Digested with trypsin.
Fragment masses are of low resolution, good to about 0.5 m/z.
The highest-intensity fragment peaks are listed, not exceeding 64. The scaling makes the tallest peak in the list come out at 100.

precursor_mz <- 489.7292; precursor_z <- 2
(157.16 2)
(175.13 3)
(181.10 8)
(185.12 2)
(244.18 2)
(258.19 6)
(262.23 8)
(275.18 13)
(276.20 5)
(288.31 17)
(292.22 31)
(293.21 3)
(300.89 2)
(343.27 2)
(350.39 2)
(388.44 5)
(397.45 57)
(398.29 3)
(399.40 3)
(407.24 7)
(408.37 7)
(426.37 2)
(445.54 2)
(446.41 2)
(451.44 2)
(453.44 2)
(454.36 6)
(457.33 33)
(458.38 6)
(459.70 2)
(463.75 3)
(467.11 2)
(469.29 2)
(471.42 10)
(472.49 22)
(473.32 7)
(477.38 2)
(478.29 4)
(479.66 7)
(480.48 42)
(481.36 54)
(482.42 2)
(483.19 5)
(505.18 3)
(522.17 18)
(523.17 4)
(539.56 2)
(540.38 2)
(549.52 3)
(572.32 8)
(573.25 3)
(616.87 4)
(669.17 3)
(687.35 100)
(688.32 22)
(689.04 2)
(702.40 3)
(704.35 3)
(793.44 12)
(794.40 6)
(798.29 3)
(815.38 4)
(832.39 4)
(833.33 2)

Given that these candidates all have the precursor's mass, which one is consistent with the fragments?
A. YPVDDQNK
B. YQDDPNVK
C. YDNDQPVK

B fits best. Matched ions (b and y): 3 for A, 9 for B and 7 for C.

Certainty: confident
Fragment annotation: 457.33 -> y4; 572.32 -> y5; 687.35 -> y6; 292.22 -> b2; 407.24 -> b3; 522.17 -> b4; 832.39 -> b7; 343.27 -> y3-NH3; 275.18 -> b2-NH3; 505.18 -> b4-NH3; 480.48 -> p-H2O^2; 458.38 -> y4 13C; 523.17 -> b4 13C; 573.25 -> y5 13C; 688.32 -> y6 13C; 833.33 -> b7 13C